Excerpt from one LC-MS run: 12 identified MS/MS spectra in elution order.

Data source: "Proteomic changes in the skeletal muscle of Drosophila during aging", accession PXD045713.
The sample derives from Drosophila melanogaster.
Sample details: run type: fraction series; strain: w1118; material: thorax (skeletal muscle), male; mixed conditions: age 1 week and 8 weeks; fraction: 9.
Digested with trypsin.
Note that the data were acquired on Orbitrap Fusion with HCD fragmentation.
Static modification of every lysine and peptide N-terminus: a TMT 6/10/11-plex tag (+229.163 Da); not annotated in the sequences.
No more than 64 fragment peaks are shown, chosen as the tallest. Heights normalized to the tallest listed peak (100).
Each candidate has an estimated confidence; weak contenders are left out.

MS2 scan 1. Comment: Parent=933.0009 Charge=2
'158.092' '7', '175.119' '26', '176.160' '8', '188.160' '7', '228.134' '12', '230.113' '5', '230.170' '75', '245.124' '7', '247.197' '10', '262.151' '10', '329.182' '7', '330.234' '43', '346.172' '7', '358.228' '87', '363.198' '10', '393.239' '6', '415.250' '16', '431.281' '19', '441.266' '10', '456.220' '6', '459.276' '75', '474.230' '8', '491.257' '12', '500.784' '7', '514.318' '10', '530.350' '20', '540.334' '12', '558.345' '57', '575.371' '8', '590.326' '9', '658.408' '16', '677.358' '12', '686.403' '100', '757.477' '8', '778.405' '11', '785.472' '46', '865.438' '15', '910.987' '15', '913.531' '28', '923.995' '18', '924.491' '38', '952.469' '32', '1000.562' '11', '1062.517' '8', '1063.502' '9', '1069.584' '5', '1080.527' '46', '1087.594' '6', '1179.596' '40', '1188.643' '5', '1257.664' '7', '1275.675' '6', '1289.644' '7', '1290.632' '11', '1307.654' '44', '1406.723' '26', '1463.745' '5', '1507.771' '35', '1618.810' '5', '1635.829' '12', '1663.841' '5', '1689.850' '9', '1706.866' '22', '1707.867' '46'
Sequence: QTVQVQSSTSVQTSR
Match confidence: confident
Calculated mass: 1863.9853 Da | Cleavages seen: 14 of 14 | Protein: RH45712p (dokb, Q9VU75) | Protein's organism: Drosophila melanogaster | Measured neutral mass: 1863.987 Da | Residues the ladder does not order: none
Fragment annotation:
158.09 y1-NH3
175.12 y1
228.13 int. VQ
230.11 int. QT
230.17 intact tag
245.12 y2-NH3
262.15 y2
329.18 int. TVQ
330.23 a1
346.17 y3-NH3
358.23 b1
363.20 y3
431.28 a2
441.27 b2-H2O
459.28 b2
474.23 y4-NH3
491.26 y4
530.35 a3
540.33 b3-H2O
558.35 b3
590.33 y5
658.41 a4
677.36 y6
686.40 b4
757.48 a5
778.41 y7
785.47 b5
865.44 y8
913.53 b6
924.00 parent-H2O++
924.49 parent-NH3++
952.47 y9
1000.56 b7
1062.52 y10-H2O
1063.50 y10-NH3
1069.58 b8-H2O
1080.53 y10
1087.59 b8
1179.60 y11
1188.64 b9
1257.66 b10-H2O
1275.68 b10
1289.64 y12-H2O
1290.63 y12-NH3
1307.65 y12
1406.72 y13
1507.77 y14

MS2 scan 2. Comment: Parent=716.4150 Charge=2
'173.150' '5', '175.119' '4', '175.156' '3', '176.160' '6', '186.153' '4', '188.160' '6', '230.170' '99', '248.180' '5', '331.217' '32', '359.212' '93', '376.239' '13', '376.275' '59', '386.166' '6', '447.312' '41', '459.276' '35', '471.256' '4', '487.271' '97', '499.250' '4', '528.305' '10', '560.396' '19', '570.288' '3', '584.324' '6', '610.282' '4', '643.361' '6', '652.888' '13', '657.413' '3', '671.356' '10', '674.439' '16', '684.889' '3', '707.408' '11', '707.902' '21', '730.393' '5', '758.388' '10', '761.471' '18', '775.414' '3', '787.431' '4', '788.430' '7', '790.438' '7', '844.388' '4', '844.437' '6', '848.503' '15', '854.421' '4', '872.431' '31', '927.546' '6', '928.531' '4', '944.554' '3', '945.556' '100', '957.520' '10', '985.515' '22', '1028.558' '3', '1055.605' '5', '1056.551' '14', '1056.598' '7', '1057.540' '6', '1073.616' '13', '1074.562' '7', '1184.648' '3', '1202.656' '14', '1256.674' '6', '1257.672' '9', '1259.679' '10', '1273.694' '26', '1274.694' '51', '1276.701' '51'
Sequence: EQPSSNLAK
Match confidence: confident
Calculated mass: 1430.8135 Da | Cleavages seen: 8 of 8 | Measured neutral mass: 1430.815 Da | Residues the ladder does not order: none
Fragment annotation:
230.17 intact tag
331.22 a1
359.21 b1
376.28 y1
386.17 int. PSSN
447.31 y2
459.28 a2
487.27 b2
499.25 int. PSSNL
528.31 y8-H2O++
560.40 y3
570.29 int. PSSNLA
584.32 b3
643.36 a4
657.41 y4-NH3
671.36 b4
674.44 y4
707.41 parent-H2O++
707.90 parent-NH3++
730.39 a5
758.39 b5
761.47 y5
844.44 a6
848.50 y6
854.42 b6-H2O
872.43 b6
927.55 y7-H2O
928.53 y7-NH3
945.56 y7
957.52 a7
985.52 b7
1028.56 a8
1055.61 y8-H2O
1056.55 b8
1056.60 y8-NH3
1073.62 y8

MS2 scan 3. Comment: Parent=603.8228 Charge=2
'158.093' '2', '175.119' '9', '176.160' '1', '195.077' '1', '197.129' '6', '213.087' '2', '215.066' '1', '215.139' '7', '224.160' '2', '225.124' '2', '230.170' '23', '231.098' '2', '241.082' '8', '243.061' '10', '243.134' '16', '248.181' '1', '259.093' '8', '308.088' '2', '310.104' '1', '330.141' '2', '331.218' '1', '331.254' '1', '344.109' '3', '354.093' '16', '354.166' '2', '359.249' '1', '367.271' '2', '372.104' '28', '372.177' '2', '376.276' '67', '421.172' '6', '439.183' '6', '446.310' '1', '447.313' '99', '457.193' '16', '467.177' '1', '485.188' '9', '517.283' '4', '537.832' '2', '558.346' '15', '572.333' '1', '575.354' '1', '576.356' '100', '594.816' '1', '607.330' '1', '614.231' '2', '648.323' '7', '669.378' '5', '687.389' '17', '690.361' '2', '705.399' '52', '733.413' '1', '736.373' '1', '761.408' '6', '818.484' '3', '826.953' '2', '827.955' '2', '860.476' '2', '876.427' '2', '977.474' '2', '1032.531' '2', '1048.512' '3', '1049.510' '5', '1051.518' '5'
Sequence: TGEMLVGDR
Match confidence: probable
Calculated mass: 1205.6277 Da | Cleavages seen: 6 of 8 | Protein: Short stop, isoform H (shot, A1Z9J3) | Protein's organism: Drosophila melanogaster | Measured neutral mass: 1205.631 Da | Residues the ladder does not order: G2-E3, G7-D8
Fragment annotation:
158.09 y1-NH3
175.12 y1
230.17 intact tag
330.14 y3-NH3
331.22 b1
517.28 b3
594.82 parent-H2O++
648.32 b4
690.36 y6
733.41 a5
761.41 b5
860.48 b6
876.43 y8
1032.53 b8

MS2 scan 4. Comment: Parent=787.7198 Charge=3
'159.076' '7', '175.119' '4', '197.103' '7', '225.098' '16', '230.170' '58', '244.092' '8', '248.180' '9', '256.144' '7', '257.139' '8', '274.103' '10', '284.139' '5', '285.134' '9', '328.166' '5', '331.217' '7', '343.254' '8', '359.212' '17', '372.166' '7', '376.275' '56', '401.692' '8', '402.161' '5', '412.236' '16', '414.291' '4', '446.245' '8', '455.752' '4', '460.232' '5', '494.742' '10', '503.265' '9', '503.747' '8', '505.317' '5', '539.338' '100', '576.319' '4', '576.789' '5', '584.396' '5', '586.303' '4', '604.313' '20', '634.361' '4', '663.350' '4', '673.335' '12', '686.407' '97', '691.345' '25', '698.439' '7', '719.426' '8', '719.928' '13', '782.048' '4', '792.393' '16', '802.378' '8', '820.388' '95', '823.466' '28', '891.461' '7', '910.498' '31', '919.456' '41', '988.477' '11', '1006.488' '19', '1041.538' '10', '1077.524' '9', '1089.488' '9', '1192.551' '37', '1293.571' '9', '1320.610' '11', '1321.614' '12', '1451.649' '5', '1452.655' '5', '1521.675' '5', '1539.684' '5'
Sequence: ESGTSEVSADQMSHFYK
Match confidence: confident
Calculated mass: 2360.1360 Da | Cleavages seen: 16 of 16 | Measured neutral mass: 2360.138 Da | Residues the ladder does not order: none
Fragment annotation:
159.08 int. GT
197.10 int. SH-CO
225.10 int. SH
230.17 intact tag
244.09 int. DQ
257.14 int. HF-CO
274.10 int. SAD
285.13 int. HF
331.22 a1
359.21 b1
372.17 int. SHF
376.28 y1
402.16 int. SADQ
412.24 y4++
446.25 b2
455.75 y5++
503.27 b3
539.34 y2
576.32 a4
576.79 y7-NH3++
586.30 b4-H2O
604.31 b4
663.35 a5
673.34 b5-H2O
686.41 y3
691.35 b5
782.05 parent-NH3+++
792.39 a6
802.38 b6-H2O
820.39 b6
823.47 y4
891.46 a7
910.50 y5
919.46 b7
988.48 b8-H2O
1006.49 b8
1041.54 y6
1077.52 b9
1192.55 b10
1320.61 b11
1321.61 b11 13C
1451.65 b12
1452.66 b12 13C

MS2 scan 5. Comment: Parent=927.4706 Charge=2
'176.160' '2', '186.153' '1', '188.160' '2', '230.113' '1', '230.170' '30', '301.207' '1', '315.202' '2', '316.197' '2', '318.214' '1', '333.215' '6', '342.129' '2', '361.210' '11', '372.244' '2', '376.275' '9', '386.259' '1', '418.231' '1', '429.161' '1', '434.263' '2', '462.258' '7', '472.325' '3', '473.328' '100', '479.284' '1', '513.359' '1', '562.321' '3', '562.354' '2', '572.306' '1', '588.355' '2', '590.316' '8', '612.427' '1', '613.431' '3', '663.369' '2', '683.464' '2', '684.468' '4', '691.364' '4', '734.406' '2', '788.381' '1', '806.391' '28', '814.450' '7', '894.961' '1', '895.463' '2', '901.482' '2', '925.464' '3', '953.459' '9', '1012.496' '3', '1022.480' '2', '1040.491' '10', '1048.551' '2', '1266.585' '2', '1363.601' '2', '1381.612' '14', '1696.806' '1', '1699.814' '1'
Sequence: MTQTDFSPEDPK
Match confidence: confident
Calculated mass: 1852.9283 Da | Cleavages seen: 10 of 11 | Protein: Probable cytochrome P450 6a23 (Cyp6a23, Q9V771) | Protein's organism: Drosophila melanogaster | Measured neutral mass: 1852.927 Da | Residues the ladder does not order: P8-E9
Fragment annotation:
230.11 int. TQ
230.17 intact tag
333.22 a1
342.13 int. PED
361.21 b1
376.28 y1
429.16 int. SPED
434.26 a2
462.26 b2
473.33 y2
562.32 a3
572.31 b3-H2O
588.36 y3
590.32 b3
663.37 a4
691.36 b4
788.38 b5-H2O
806.39 b5
814.45 y5
901.48 y6
925.46 a6
953.46 b6
1012.50 a7
1022.48 b7-H2O
1040.49 b7
1048.55 y7
1266.59 b9
1363.60 b10-H2O
1381.61 b10

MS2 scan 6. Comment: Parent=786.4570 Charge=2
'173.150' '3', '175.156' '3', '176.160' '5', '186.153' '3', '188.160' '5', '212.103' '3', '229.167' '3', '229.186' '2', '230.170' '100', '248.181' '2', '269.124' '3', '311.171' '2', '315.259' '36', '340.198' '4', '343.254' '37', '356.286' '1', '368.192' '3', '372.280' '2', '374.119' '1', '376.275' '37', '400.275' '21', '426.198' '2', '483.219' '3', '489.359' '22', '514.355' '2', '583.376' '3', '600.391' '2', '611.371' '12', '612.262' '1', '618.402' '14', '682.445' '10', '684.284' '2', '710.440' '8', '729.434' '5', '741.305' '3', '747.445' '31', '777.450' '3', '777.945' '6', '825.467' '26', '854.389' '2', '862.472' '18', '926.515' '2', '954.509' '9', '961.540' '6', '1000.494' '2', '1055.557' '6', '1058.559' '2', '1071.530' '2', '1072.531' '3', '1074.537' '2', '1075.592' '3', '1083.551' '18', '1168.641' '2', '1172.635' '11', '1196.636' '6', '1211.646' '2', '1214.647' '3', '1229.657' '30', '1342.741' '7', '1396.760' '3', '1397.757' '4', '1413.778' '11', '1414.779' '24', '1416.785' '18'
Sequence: IGPNVDEEIK
Match confidence: confident
Calculated mass: 1570.8972 Da | Cleavages seen: 9 of 9 | Protein: RE31492p (vari, Q8SXI6) | Protein's organism: Drosophila melanogaster | Measured neutral mass: 1570.899 Da | Residues the ladder does not order: none
Fragment annotation:
212.10 int. PN
230.17 intact tag
269.12 int. GPN
311.17 int. PNV
315.26 a1
343.25 b1
368.19 int. GPNV
372.28 a2
374.12 int. DEE
376.28 y1
400.28 b2
426.20 int. PNVD
489.36 y2
583.38 a4
600.39 y3-H2O
611.37 b4
618.40 y3
682.45 a5
684.28 int. PNVDEE
710.44 b5
729.43 y4-H2O
747.45 y4
777.45 parent-H2O++
777.95 parent-NH3++
825.47 b6
862.47 y5
926.52 a7
954.51 b7
961.54 y6
1055.56 a8
1058.56 y7-NH3
1075.59 y7
1083.55 b8
1168.64 a9
1172.64 y8
1196.64 b9
1211.65 y9-H2O
1229.66 y9

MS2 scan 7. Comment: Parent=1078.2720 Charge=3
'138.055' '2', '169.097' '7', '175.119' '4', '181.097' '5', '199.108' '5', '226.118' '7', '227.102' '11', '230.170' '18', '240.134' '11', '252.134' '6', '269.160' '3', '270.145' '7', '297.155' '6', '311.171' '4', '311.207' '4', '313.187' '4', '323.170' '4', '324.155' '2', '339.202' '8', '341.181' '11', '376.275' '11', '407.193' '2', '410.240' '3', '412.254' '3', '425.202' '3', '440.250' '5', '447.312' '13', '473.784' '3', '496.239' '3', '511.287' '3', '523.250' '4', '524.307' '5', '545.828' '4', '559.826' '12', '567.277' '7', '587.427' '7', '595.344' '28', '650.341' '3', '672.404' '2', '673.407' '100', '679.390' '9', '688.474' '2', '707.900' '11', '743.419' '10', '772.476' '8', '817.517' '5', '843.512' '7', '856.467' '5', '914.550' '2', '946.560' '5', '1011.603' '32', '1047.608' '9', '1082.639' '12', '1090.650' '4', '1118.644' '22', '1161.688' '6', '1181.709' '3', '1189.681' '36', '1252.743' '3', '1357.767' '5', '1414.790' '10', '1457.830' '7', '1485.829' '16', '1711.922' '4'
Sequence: KTEETAAPAGAPEPTAAVAPAAVPEAK
Match confidence: confident
Calculated mass: 3231.7959 Da | Cleavages seen: 21 of 26 | Protein: Protein bangles and beads (bnb, P29746) | Protein's organism: Drosophila melanogaster | Measured neutral mass: 3231.794 Da | Residues the ladder does not order: P8-A9, P12-E13, P14-A16, P24-E25
Fragment annotation:
169.10 int. AP
181.10 int. PT-H2O
199.11 int. PT
226.12 int. PAG
227.10 int. PE
230.17 intact tag
240.13 int. AAP
252.13 int. PTA-H2O
270.15 int. PTA
297.16 int. APAG
311.17 int. AAPA
313.19 int. AAVA
324.16 int. PEP
339.20 int. AVAP
341.18 int. TAAP
376.28 y1
425.20 int. PEPT
440.25 int. PTAAV
447.31 y2
473.78 b4++
496.24 int. PEPTA
511.29 int. PTAAVA
523.25 int. PAGAPE
524.31 b5++
559.83 b6++
567.28 int. PEPTAA
587.43 b1
595.34 b7++
673.41 y4
679.39 b9++
688.47 b2
707.90 b10++
743.42 b11++
772.48 y5
817.52 b3
843.51 y6
856.47 b13++
914.55 y7
946.56 b4
1011.60 y8
1047.61 b5
1082.64 y9
1090.65 a6
1118.64 b6
1161.69 a7
1181.71 y10
1189.68 b7
1252.74 y11
1357.77 b9
1414.79 b10
1457.83 a11
1485.83 b11
1711.92 b13

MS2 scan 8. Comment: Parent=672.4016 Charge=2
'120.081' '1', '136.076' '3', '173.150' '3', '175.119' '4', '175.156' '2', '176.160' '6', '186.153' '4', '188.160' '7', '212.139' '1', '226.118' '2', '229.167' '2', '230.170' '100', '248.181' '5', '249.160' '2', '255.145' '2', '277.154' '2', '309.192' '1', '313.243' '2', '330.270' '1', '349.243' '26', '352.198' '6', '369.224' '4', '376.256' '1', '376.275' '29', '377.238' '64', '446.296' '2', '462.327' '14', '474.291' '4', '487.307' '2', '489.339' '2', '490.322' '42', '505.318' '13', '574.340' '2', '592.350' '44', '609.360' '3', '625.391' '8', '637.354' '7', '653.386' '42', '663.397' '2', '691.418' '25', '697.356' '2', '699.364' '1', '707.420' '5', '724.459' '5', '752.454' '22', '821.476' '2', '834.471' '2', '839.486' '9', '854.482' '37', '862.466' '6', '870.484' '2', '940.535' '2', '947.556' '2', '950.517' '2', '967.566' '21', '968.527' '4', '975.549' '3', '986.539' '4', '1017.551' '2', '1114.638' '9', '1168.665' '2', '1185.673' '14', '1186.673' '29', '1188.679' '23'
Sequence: FIYVSEK
Match confidence: confident
Calculated mass: 1342.7902 Da | Cleavages seen: 6 of 6 | Protein: DDRGK domain-containing protein 1 (Ddrgk1, Q9VDD1) | Protein's organism: Drosophila melanogaster | Measured neutral mass: 1342.789 Da | Residues the ladder does not order: none
Fragment annotation:
120.08 immonium F
136.08 immonium Y
230.17 intact tag
249.16 int. IY-CO
277.15 int. IY
349.24 a1
376.28 y1
377.24 b1
462.33 a2
487.31 y2-H2O
490.32 b2
505.32 y2
574.34 y3-H2O
592.35 y3
625.39 a3
653.39 b3
663.40 parent-H2O++
691.42 y4
724.46 a4
752.45 b4
821.48 b5-H2O
839.49 b5
854.48 y5
940.54 a6
950.52 b6-H2O
967.57 y6
968.53 b6

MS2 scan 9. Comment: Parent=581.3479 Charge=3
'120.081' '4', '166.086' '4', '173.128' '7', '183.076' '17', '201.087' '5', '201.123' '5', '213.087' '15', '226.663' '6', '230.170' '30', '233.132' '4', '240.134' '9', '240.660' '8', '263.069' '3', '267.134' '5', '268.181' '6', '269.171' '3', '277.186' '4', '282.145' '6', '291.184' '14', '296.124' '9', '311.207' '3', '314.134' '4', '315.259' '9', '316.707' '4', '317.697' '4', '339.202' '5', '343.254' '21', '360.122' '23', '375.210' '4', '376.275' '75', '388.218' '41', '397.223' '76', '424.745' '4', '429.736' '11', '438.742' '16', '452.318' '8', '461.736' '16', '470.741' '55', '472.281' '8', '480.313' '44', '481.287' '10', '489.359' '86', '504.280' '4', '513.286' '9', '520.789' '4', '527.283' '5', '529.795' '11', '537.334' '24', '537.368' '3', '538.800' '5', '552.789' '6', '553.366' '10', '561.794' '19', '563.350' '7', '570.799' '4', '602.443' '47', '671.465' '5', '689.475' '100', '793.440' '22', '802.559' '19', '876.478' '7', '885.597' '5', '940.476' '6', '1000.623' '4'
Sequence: LHTPDM(+15.99)ISLLK
Match confidence: confident
Calculated mass: 1741.0214 Da | Cleavages seen: 9 of 10 | Protein: glutaryl-CoA dehydrogenase (ETF) (152078_at, Q9VMC6) | Protein's organism: Drosophila melanogaster | Measured neutral mass: 1741.022 Da | Residues the ladder does not order: P4-D5
Fragment annotation:
173.13 int. IS-CO
201.12 int. IS
213.09 int. PD
230.17 intact tag
240.66 b2++
263.07 int. DM(+15.99)
291.18 b3++
296.12 int. TPD-H2O
314.13 int. TPD
315.26 a1
343.25 b1
360.12 int. PDM(+15.99)
376.28 y1
388.22 b5-H2O++
397.22 b5++
452.32 a2
461.74 b6-H2O++
470.74 b6++
480.31 b2
489.36 y2
527.28 b7++
553.37 a3
561.79 b8-H2O++
563.35 b3-H2O
570.80 b8++
602.44 y3
671.47 y4-H2O
689.48 y4
793.44 b5
802.56 y5
876.48 b6-CH4SO
885.60 y6-CH4SO
940.48 b6
1000.62 y7-CH4SO

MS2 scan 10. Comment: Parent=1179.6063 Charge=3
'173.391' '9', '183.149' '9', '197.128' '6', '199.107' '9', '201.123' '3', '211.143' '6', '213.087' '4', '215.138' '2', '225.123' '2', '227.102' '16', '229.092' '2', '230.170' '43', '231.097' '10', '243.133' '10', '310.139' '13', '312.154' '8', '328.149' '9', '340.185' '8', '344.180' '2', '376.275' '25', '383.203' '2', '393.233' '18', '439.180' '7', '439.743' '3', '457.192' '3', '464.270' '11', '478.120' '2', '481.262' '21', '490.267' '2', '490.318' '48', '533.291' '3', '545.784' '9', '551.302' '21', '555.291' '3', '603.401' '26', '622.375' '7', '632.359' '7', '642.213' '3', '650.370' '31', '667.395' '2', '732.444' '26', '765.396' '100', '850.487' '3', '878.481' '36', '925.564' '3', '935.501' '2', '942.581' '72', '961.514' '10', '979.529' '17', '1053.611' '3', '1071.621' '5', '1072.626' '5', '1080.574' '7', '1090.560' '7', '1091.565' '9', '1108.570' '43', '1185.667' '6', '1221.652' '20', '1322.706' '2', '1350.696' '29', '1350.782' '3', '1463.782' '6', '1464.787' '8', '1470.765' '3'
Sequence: YASVDITELELPETEFGNNNEPIEINK
Match confidence: confident
Calculated mass: 3535.7976 Da | Cleavages seen: 19 of 26 | Measured neutral mass: 3535.797 Da | Residues the ladder does not order: P12-F16, G17-N19, P22-I23
Fragment annotation:
183.15 int. LP-CO
197.13 int. IT-H2O
199.11 int. PE-CO
211.14 int. LP
213.09 int. TE-H2O
215.14 int. IT
225.12 int. EL-H2O
227.10 int. PE
229.09 int. NN
230.17 intact tag
231.10 int. TE
243.13 int. EL
310.14 int. PET-H2O
328.15 int. PET
340.19 int. ELP
344.18 int. ITE
376.28 y1
393.23 b1
457.19 int. PETE
464.27 b2
490.32 y2
533.29 b3-H2O
551.30 b3
603.40 y3
622.38 a4
632.36 b4-H2O
650.37 b4
732.44 y4
765.40 b5
850.49 a6
878.48 b6
942.58 y6
961.51 b7-H2O
979.53 b7
1053.61 y7-H2O
1071.62 y7
1072.63 y7 13C
1080.57 a8
1090.56 b8-H2O
1108.57 b8
1185.67 y8
1221.65 b9
1322.71 a10
1350.70 b10
1463.78 b11
1464.79 b11 13C
1470.77 y11

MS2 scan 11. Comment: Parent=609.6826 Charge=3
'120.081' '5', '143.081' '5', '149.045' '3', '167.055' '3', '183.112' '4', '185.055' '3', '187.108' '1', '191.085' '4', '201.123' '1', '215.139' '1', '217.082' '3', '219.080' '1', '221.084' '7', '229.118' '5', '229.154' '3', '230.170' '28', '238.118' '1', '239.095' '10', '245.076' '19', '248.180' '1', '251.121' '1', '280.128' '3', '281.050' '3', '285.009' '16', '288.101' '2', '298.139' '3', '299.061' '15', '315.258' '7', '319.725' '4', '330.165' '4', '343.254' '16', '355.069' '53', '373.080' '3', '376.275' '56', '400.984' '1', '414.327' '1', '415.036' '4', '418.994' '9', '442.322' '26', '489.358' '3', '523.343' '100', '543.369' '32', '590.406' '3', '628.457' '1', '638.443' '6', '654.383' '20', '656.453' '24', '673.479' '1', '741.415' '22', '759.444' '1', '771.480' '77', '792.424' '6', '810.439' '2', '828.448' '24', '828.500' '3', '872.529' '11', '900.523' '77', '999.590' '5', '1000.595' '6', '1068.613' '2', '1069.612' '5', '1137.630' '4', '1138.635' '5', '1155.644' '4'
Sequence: IVTLDEVSSMFK
Match confidence: confident
Calculated mass: 1826.0265 Da | Cleavages seen: 11 of 11 | Protein: LD23868p (Dmel\CG16721, Q9W461) | Protein's organism: Drosophila melanogaster | Measured neutral mass: 1826.026 Da | Residues the ladder does not order: none
Fragment annotation:
120.08 immonium F
183.11 int. VT-H2O
187.11 int. VS
191.09 int. SM-CO
201.12 int. VT
215.14 int. TL
217.08 int. DE-CO
219.08 int. SM
229.12 int. LD
230.17 intact tag
245.08 int. DE
315.26 a1
330.17 int. TLD
343.25 b1
376.28 y1
414.33 a2
442.32 b2
523.34 y2
543.37 b3
628.46 a4
638.44 b4-H2O
654.38 y3
656.45 b4
741.42 y4
771.48 b5
810.44 y5-H2O
828.45 y5
872.53 a6
900.52 b6
999.59 b7
1068.61 b8-H2O
1155.64 b9-H2O

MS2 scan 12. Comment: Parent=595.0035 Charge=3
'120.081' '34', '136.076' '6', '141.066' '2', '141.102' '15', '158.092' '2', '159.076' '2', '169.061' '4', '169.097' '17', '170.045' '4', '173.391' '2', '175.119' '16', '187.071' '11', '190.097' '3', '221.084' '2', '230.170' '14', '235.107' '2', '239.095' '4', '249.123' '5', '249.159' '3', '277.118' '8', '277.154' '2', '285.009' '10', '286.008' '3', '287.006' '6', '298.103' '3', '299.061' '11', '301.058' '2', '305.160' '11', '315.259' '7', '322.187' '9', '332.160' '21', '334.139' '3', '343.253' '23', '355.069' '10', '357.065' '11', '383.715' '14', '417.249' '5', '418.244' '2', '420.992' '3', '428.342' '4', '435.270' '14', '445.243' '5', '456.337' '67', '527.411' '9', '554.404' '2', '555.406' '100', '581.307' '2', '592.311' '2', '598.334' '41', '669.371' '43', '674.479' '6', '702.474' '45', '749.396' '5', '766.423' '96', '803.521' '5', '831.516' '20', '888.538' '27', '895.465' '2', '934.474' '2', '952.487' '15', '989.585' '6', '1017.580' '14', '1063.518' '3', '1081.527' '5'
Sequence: LLVFEGEPAYIFR
Match confidence: confident
Calculated mass: 1781.9919 Da | Cleavages seen: 12 of 12 | Protein: Cryptochrome-1 (cry, O77059) | Protein's organism: Drosophila melanogaster | Measured neutral mass: 1781.989 Da | Residues the ladder does not order: none
Fragment annotation:
120.08 immonium F
136.08 immonium Y
141.10 int. PA-CO
158.09 y1-NH3
159.08 int. EG-CO
169.06 int. EG-H2O
169.10 int. PA
175.12 y1
187.07 int. EG
230.17 intact tag
235.11 int. AY
249.12 int. FE-CO
249.16 int. YI-CO
277.12 int. FE
277.15 int. YI
305.16 y2-NH3
315.26 a1
322.19 y2
332.16 int. PAY
334.14 int. FEG
343.25 b1
383.72 y6++
418.24 y3-NH3
428.34 a2
435.27 y3
445.24 int. PAYI
456.34 b2
527.41 a3
555.41 b3
581.31 y4-NH3
592.31 int. PAYIF
598.33 y4
669.37 y5
674.48 a4
702.47 b4
749.40 y6-NH3
766.42 y6
803.52 a5
831.52 b5
888.54 b6
895.47 y7
934.47 y8-H2O
952.49 y8
989.59 a7
1017.58 b7
1063.52 y9-H2O
1081.53 y9